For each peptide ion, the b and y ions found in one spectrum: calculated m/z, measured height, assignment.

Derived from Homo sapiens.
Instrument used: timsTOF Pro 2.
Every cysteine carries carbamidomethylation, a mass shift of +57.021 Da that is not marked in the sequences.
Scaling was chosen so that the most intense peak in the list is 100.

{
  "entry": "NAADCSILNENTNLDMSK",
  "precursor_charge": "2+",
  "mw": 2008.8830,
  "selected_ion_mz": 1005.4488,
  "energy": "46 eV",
  "msms": {"922.430": [100, "y8"],"532.182": [86, "b5"],"593.296": [56, "y5"],"1278.599": [55, "y11"],"707.339": [48, "y6"],"808.387": [39, "y7"],"1165.515": [35, "y10"]}
}

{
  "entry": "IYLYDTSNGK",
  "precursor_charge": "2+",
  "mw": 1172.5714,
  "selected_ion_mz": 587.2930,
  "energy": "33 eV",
  "msms": {"897.431": [100, "y8"],"621.284": [83, "y6"],"784.347": [70, "y7"],"506.257": [67, "y5"],"277.155": [65, "b2"],"390.239": [54, "b3"],"1060.495": [41, "y9"],"668.329": [41, "b5"]}
}

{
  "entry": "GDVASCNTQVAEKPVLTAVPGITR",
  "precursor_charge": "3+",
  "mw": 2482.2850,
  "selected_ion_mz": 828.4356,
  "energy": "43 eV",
  "msms": {"1123.683": [100, "y11"],"272.124": [98, "b3"],"1071.073": [92, "y20^2+"],"626.393": [89, "y12^2+"],"543.325": [85, "y5"],"1251.778": [83, "y12"],"839.996": [81, "y16^2+"],"642.393": [76, "y6"],"933.373": [73, "b9"],"590.224": [72, "b6"],"775.967": [70, "y15^2+"],"1027.557": [62, "y19^2+"],"1106.591": [62, "y21^2+"],"947.541": [47, "y18^2+"],"1019.517": [44, "b20^2+"],"927.562": [43, "y9"],"1232.521": [34, "b12"],"704.267": [34, "b7"],"726.433": [33, "y14^2+"],"814.478": [27, "y8"],"890.520": [25, "y17^2+"],"1550.927": [24, "y15"],"713.430": [15, "y7"]}
}

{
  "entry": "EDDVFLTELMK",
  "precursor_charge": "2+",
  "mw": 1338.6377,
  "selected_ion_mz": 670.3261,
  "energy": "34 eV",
  "msms": {"881.480": [100, "y7"],"734.412": [77, "y6"],"391.237": [69, "y3"],"360.104": [56, "b3"],"621.328": [46, "y5"],"459.172": [41, "b4"],"606.241": [41, "b5"],"820.372": [34, "b7"],"520.280": [32, "y4"],"1095.575": [25, "y9"],"719.325": [20, "b6"],"1210.602": [19, "y10"],"980.549": [12, "y8"]}
}

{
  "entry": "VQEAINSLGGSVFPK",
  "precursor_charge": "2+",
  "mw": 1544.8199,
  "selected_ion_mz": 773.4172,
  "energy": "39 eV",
  "msms": {"577.334": [100, "y5"],"541.298": [55, "b5"],"391.234": [53, "y3"],"634.356": [53, "y6"],"357.177": [49, "b3"],"691.377": [43, "y7"],"891.493": [43, "y9"],"655.341": [39, "b6"],"428.214": [38, "b4"],"1118.620": [34, "y11"],"490.302": [32, "y4"],"912.479": [25, "b9"],"742.373": [16, "b7"],"1318.700": [16, "y13"],"1005.536": [14, "y10"],"1189.658": [13, "y12"],"804.461": [10, "y8"]}
}

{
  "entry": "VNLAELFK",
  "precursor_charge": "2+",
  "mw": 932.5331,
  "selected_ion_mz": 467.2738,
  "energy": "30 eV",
  "msms": {"536.308": [100, "y4"],"834.472": [99, "y7"],"720.429": [91, "y6"],"607.345": [70, "y5"],"327.203": [60, "b3"],"294.181": [49, "y2"],"407.265": [43, "y3"],"527.282": [25, "b5"]}
}

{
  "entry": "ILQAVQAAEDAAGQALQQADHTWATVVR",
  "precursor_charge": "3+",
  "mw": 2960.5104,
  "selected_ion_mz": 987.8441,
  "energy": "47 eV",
  "msms": {"1155.067": [100, "y22^2+"],"426.271": [98, "b4"],"1119.549": [88, "y21^2+"],"1110.579": [75, "b11"],"926.477": [72, "y17^2+"],"653.398": [67, "b6"],"1304.149": [61, "y25^2+"],"355.234": [50, "b3"],"795.472": [49, "b8"],"1019.509": [47, "y19^2+"],"961.995": [41, "y18^2+"],"525.340": [38, "b5"],"1155.591": [33, "y10"],"924.515": [33, "b9"],"545.341": [32, "y5"],"832.468": [24, "y7"],"227.175": [6, "b2"],"706.357": [5, "y12^2+"]}
}

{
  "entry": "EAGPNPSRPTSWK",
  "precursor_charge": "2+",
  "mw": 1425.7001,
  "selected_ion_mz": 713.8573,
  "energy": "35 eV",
  "msms": {"958.510": [100, "y8"],"469.204": [68, "b5"],"333.192": [63, "y2"],"1226.628": [61, "y11"],"1169.606": [50, "y10"],"1280.602": [45, "b12"],"809.390": [42, "b8"],"1007.490": [42, "b10"],"618.325": [38, "y5"],"1094.522": [32, "b11"],"861.458": [31, "y7"]}
}

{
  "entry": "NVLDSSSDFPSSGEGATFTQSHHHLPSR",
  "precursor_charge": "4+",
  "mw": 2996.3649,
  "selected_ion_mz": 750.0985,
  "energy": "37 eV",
  "msms": {"442.236": [100, "y7^2+"],"359.204": [93, "y3"],"1090.517": [93, "y20^2+"],"549.781": [92, "y9^2+"],"970.497": [84, "y8"],"1016.983": [80, "y19^2+"],"788.392": [68, "y14^2+"],"881.424": [67, "y16^2+"],"724.363": [60, "y12^2+"],"968.456": [60, "y18^2+"],"472.288": [58, "y4"],"673.839": [55, "y11^2+"],"818.353": [55, "b8"],"746.406": [55, "y6"],"1199.603": [45, "y10"],"609.347": [41, "y5"],"883.465": [31, "y7"],"924.940": [19, "y17^2+"]}
}

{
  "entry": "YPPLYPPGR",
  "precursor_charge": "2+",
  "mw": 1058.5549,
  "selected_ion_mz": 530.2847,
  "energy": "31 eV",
  "msms": {"799.446": [100, "y7"],"329.193": [93, "y3"],"358.176": [87, "b3"],"589.309": [60, "y5"],"426.246": [60, "y4"],"896.499": [42, "y8"],"702.393": [24, "y6"]}
}